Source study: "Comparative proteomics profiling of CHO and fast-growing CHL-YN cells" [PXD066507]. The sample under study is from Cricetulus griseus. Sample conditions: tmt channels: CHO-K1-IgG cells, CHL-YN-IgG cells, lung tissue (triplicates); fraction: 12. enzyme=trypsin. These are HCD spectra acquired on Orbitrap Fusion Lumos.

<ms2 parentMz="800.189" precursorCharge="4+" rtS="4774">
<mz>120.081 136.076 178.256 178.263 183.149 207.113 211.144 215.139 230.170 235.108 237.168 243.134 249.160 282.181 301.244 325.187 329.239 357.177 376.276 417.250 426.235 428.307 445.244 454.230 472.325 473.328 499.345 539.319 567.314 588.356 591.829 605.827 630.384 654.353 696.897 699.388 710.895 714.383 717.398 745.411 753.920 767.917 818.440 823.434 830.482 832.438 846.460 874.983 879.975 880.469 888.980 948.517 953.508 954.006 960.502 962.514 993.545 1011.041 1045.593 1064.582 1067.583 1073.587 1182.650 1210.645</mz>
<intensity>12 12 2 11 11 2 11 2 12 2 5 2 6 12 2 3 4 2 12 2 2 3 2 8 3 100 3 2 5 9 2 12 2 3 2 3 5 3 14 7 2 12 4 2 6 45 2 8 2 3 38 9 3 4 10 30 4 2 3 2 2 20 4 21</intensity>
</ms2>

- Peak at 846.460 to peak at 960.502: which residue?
  The gap is 114.042, which matches asparagine (N), residue mass 114.043.

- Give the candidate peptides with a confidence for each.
  * (+229.16)-VVAMDTNLHPLNELFPLAYIEDPK(+229.16) (99%)

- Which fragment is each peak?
  - imm F, 120.08
- imm Y, 136.08
- internal PL-CO, 183.15
- internal AY-CO, 207.11
- internal PL, 211.14
- internal EL-CO, 215.14
- intact tag, 230.17
- internal AY, 235.11
- y2++, 237.17
- internal EL, 243.13
- internal PLA, 282.18
- a1+, 301.24
- internal PLN, 325.19
- b1+, 329.24
- internal LNE, 357.18
- y1+, 376.28
- b2+, 428.31
- internal PLAY, 445.24
- internal PLNE, 454.23
- y2+, 473.33
- b3+, 499.35
- internal PLNEL, 567.31
- y3+, 588.36
- b9++, 605.83
- b4+, 630.38
- b10++, 654.35
- y4-H2O+, 699.39
- b11++, 710.90
- internal PLNELF, 714.38
- y4+, 717.40
- b5+, 745.41
- b12++, 767.92
- y19+++, 818.44
- b13-H2O++, 823.43
- y5+, 830.48
- b13++, 832.44
- b6+, 846.46
- b14-H2O++, 879.98
- b14-NH3++, 880.47
- b14++, 888.98
- b15-H2O++, 953.51
- b15-NH3++, 954.01
- b7+, 960.50
- b15++, 962.51
- y6+, 993.55
- b16++, 1011.04
- a8+, 1045.59
- y7+, 1064.58
- b17++, 1067.58
- b8+, 1073.59
- a9+, 1182.65
- b9+, 1210.65